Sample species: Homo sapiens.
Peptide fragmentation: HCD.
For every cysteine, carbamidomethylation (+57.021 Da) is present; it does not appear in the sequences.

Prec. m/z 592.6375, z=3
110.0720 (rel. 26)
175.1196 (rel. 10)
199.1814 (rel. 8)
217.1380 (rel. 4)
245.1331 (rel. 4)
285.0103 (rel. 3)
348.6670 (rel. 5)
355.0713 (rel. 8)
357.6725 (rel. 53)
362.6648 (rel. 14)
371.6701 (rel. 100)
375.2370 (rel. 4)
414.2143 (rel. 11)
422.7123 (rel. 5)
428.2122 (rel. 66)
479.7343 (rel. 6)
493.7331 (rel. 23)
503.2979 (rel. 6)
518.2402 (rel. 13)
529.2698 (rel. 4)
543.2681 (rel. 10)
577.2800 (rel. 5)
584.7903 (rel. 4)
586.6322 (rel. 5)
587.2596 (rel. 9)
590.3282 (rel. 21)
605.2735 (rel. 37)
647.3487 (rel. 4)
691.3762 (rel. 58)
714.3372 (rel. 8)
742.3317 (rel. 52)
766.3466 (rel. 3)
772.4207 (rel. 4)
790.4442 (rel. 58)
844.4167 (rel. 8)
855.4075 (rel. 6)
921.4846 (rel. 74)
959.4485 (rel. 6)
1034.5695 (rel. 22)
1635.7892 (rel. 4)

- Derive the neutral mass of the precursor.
  A neutral mass of 1774.891 Da follows from (m/z − 1.00728) × 3.

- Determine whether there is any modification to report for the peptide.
  No, nothing to report.

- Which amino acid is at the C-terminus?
  R = arginine.

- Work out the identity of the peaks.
  175.1196 y1 +R | 375.2370 y3 +SL | 503.2979 y4 +Q | 590.3282 y5 +S | 691.3762 y6 +T | 790.4442 y7 +V | 921.4846 y8 +M | 1034.5695 y9 +L | 518.2402 b4 | 605.2735 b5 +S | 742.3317 b6 +H | 371.6701 b6++ | 428.2122 b7++ +L | 493.7331 b8++ +M | 543.2681 b9++ +V | 587.2596 b5-H2O | 362.6648 b6-H2O++ | 584.7903 b10-H2O++ | 577.2800 a5 | 714.3372 a6 | 586.6322 p-H2O+++ | 217.1380 int LM-CO | 245.1331 int LM | 110.0720 H immonium

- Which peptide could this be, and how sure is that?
  RMTESHLMVTSQSLR - 99%

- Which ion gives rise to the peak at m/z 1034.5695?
  The peak at m/z 1034.5695 belongs to y9, i.e. the last 9 residues (LMVTSQSLR), charge 1+.

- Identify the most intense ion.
  That peak, m/z 371.6701, is b6++: the first 6 residues (RMTESH), charge 2+.

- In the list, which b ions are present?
  b4, b5, b6, b7, b8 and b9.